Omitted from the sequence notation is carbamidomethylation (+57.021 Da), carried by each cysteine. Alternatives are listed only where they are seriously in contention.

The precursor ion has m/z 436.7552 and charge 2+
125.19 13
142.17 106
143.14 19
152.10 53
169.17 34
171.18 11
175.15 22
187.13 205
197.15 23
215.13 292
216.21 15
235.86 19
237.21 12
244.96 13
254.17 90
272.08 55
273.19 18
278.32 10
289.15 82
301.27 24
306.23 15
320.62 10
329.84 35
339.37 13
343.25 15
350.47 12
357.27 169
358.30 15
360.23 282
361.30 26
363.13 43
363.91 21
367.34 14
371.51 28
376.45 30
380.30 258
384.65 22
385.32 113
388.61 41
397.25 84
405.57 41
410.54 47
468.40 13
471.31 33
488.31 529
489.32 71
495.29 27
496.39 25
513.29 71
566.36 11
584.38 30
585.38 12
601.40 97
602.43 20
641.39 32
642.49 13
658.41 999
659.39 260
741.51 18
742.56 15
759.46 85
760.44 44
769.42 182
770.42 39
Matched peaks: 175.15 -> y1, 187.13 -> a2, 197.15 -> b2-H2O, 215.13 -> b2, 254.17 -> b3-H2O, 289.15 -> y2, 301.27 -> y5^2+, 329.84 -> y6^2+, 357.27 -> a4, 360.23 -> y3, 361.30 -> y3 isotope, 380.30 -> y7^2+, 385.32 -> b4, 471.31 -> y4-NH3, 488.31 -> y4, 489.32 -> y4 isotope, 495.29 -> b5-H2O, 513.29 -> b5, 601.40 -> y5, 602.43 -> y5 isotope, 641.39 -> y6-NH3, 642.49 -> y6-NH3 isotope, 658.41 -> y6, 659.39 -> y6 isotope, 759.46 -> y7, 760.44 -> y7 isotope
Candidate: LTGLQANR [90%]
Modified residues: none | Elemental formula: C36H65N13O12 | Backbone bonds with an ion: 7 of 7 | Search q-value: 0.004 | Protein match: Bifunctional pilus assembly protein PilQ/type II secretion pathway protein D (pilQ, A0A5M3T0T7) | Residues: 310-317 | Residues the ladder does not order: none

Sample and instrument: Cell envelopes isolated by mechanical breakage and differential centrifugation, Triton X-100 autolysis, ultracentrifugation, CsCl and sucrose gradients; nozzle-enriched fractions or SDS-PAGE bands trypsin-digested; label-free LC-MS/MS on Orbitrap Elite. Experimental condition: organism: Oscillatoria lutea; material: cell envelope. Proteins were cut into peptides with trypsin. The spectra come from LTQ Orbitrap Elite, and fragmentation was by CID. MS2 resolution: low (0.5 m/z tolerance).